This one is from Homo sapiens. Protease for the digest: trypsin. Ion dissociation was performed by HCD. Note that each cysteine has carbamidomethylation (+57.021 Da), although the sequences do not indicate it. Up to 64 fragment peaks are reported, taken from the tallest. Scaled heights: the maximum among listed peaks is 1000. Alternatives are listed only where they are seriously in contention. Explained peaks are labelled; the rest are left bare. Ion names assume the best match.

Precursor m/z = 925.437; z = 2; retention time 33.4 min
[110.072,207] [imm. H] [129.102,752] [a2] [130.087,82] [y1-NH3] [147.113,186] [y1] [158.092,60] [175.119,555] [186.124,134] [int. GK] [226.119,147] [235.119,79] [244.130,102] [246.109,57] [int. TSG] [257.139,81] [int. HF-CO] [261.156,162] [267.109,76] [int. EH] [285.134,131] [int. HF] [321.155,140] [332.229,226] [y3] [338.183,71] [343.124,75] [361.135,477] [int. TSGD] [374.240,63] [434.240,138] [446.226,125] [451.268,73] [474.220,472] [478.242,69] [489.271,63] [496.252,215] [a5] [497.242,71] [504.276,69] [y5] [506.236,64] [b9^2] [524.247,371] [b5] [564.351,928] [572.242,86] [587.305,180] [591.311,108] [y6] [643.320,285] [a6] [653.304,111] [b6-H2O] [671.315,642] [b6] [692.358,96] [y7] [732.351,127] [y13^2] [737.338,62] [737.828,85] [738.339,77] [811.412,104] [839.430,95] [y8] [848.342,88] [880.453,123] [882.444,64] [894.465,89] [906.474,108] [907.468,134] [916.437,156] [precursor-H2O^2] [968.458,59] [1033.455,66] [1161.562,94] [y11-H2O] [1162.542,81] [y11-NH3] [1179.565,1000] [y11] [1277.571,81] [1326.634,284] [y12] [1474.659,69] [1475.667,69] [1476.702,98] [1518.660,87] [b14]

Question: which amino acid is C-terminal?
Residue: lysine (K).

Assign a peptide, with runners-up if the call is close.
VGTEHFPNEFTSGDGKK
Chance of being right: 0.99
Alternatives: none in contention

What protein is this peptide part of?
Beta-ureidopropionase (UPB1, Q9UBR1), residues 289 to 305.

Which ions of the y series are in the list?
y1, y3, y5, y6, y7, y8, y11, y12 and y13.